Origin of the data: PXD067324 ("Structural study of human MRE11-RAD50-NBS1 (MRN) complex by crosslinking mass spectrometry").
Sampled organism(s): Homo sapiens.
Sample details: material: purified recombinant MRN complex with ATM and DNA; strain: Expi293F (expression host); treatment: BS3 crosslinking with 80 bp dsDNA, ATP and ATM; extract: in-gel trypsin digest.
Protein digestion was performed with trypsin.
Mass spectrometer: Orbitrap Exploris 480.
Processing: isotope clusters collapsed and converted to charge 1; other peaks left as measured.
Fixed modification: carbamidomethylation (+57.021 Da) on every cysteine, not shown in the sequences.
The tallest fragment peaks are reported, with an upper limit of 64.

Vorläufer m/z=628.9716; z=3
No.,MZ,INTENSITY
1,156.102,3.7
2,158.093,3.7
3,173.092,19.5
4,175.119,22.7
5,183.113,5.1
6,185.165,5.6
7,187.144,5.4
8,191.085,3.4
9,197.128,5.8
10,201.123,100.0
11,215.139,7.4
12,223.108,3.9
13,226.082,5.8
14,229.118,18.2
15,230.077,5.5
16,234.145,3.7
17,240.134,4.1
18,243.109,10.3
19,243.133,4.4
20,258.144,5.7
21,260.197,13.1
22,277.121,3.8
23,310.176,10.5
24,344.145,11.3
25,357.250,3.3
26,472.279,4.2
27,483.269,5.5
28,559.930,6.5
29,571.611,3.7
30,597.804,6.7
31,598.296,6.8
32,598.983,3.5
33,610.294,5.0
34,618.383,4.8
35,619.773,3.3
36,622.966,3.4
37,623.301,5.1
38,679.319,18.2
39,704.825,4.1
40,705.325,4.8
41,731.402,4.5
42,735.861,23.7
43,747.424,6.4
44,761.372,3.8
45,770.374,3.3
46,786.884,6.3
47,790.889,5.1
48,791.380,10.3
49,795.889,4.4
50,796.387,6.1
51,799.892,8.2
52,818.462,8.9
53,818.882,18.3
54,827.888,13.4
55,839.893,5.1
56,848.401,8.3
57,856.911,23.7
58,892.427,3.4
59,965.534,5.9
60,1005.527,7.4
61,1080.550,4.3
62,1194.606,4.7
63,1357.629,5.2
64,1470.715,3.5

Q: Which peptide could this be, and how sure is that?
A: TANQLM[+31.9898]NDFAEKETLK
ID confidence: 90%

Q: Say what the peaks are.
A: y12++ (735.861), y14++ (856.911), b2 (173.092), y11++ (679.319), y2 (260.197), y13-NH3++ (791.380), y7 (818.462), y14-NH3++ (848.401), y13++ (799.892), y10++ (597.804), y6 (747.424), y8 (965.534), y8++ (483.269), y11 (1357.629), prec-NH3+++ (623.301), y13-H2O++ (790.889), y5 (618.383), y10 (1194.606), y9 (1080.550), y4-H2O (472.279), y14+++ (571.611), y12 (1470.715), y15++ (892.427), prec-H2O+++ (622.966)